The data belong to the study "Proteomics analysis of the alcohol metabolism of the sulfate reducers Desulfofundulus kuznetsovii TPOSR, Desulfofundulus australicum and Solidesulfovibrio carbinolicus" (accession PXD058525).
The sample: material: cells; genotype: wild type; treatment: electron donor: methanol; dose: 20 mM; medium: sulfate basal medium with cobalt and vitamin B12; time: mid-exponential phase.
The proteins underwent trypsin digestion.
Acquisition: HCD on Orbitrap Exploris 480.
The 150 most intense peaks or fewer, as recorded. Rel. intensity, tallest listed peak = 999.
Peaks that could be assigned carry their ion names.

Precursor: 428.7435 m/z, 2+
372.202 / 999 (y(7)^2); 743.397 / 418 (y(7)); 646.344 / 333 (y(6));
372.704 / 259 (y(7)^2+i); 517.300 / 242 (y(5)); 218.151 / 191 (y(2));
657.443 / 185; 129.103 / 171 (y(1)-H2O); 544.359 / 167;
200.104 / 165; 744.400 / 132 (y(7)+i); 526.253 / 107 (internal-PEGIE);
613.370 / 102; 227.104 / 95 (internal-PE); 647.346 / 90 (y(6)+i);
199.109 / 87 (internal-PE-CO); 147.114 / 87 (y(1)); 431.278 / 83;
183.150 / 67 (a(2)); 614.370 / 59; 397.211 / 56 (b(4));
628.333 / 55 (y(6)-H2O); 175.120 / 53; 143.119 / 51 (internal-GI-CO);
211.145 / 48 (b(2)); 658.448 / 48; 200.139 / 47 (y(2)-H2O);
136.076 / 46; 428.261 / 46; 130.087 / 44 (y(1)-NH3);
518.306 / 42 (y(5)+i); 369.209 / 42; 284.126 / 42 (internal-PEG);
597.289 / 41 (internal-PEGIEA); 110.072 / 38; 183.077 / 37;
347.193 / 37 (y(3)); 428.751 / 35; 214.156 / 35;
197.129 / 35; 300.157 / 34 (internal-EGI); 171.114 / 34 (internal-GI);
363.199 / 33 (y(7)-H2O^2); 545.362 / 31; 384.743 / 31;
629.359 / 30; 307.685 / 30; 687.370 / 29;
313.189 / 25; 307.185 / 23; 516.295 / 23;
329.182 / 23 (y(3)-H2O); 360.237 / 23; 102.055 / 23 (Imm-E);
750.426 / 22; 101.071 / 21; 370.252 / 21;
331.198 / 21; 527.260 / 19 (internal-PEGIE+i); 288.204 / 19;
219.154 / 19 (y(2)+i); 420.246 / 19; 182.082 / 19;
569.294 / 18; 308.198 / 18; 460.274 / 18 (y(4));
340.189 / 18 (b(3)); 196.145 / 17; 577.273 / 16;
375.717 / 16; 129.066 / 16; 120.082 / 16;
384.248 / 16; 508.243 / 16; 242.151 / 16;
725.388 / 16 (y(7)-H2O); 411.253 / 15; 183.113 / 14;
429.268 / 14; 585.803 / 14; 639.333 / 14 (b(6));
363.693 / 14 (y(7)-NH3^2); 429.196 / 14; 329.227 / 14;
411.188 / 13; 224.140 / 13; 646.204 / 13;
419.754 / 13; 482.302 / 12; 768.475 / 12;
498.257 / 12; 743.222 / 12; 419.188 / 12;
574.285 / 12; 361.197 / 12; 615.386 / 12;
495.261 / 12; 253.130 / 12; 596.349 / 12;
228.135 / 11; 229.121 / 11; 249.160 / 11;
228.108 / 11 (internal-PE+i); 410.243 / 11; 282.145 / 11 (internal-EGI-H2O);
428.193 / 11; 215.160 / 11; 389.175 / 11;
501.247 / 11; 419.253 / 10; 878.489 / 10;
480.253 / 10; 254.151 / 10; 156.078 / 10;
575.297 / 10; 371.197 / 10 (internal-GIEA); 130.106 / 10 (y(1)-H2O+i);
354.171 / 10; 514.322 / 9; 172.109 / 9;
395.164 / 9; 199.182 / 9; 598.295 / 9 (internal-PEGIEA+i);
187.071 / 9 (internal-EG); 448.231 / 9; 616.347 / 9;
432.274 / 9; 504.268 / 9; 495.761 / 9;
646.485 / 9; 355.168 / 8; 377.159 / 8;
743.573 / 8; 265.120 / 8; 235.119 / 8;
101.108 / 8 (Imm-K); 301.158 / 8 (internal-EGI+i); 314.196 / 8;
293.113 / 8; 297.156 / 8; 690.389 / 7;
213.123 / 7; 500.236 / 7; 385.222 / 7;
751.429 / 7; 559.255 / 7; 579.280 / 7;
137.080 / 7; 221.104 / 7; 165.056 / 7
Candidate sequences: {"LPEGIEAK": 0.99}
PTMs: none; Calculated mass: 855.4702 Da; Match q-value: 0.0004; Precursor neutral mass: 855.472 Da; Stretches of unproven order: none